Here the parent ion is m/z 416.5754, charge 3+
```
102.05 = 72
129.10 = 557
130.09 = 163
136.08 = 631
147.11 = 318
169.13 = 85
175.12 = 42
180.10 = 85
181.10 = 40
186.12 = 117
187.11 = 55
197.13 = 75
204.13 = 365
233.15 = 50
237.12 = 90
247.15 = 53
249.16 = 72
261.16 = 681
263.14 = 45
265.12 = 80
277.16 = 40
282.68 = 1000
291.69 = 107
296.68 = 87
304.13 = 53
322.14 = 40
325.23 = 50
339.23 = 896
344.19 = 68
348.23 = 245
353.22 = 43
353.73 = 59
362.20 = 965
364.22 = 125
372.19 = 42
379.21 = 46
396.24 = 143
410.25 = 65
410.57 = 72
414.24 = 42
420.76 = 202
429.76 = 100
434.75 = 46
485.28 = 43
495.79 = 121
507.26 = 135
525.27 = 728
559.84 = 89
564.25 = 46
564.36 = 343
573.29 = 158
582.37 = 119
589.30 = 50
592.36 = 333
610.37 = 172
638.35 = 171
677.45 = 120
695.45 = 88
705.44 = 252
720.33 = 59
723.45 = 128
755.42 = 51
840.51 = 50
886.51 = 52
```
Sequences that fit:
  EKRPVLYTGGK (confidence 99%)
Modified residues: none
Formula: C56H94N16O16
Mass error: +0.8 ppm
Bonds covered: 9 of 10
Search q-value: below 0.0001
Residues the ladder does not order: P4-V5
What each peak is: y1 (147.11), y2 (204.13), y3 (261.16), y4 (362.20), y5 (525.27), y5++ (263.14), y6 (638.35), y9++ (495.79), y10++ (559.84), b3 (414.24), b5 (610.37), b6 (723.45), b7 (886.51), y1-H2O (129.10), y1-NH3 (130.09), y2-H2O (186.12), y2-NH3 (187.11), y4-H2O (344.19), y5-H2O (507.26), b3-H2O (396.24), b4-H2O++ (247.15), b5-H2O (592.36), b5-H2O++ (296.68), b6-H2O (705.44), b6-H2O++ (353.22), b7-H2O++ (434.75), b8-H2O++ (485.28), a1 (102.05), a5 (582.37), a6 (695.45), p-H2O+++ (410.57), PV-CO internal (169.13), PV internal (197.13), YT-CO internal (237.12), LY-CO internal (249.16), YT internal (265.12), LY internal (277.16), YTG-H2O internal (304.13), YTG internal (322.14), imm Y (136.08)

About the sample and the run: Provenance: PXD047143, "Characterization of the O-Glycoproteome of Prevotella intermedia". Sampled organism(s): Prevotella intermedia ATCC 25611 = DSM 20706. Conditions of this sample: strain: ATCC 25611. Protein digestion was performed with trypsin. Spectra from Orbitrap Fusion Lumos.